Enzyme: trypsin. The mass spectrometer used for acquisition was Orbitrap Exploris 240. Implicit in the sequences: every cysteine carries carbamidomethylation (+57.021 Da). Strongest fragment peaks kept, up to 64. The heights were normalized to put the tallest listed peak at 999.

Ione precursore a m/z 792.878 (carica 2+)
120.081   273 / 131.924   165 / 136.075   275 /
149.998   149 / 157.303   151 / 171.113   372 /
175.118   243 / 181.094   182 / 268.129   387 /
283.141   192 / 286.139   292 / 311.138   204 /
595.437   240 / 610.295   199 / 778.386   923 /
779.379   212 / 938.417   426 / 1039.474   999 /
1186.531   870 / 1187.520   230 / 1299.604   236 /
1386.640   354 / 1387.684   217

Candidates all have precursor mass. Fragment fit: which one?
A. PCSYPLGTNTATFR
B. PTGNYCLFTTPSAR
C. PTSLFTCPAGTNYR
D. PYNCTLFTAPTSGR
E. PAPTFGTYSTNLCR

C, i.e. PTSLFTCPAGTNYR.

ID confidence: very strong, 99%
Peaks accounted for: 120.08 [immonium F], 136.08 [immonium Y], 171.11 [a2], 175.12 [y1], 181.09 [b2-H2O], 268.13 [b3-H2O], 286.14 [b3], 610.30 [y5], 778.39 [y7], 938.42 [y8], 1039.47 [y9], 1186.53 [y10], 1299.60 [y11], 1386.64 [y12]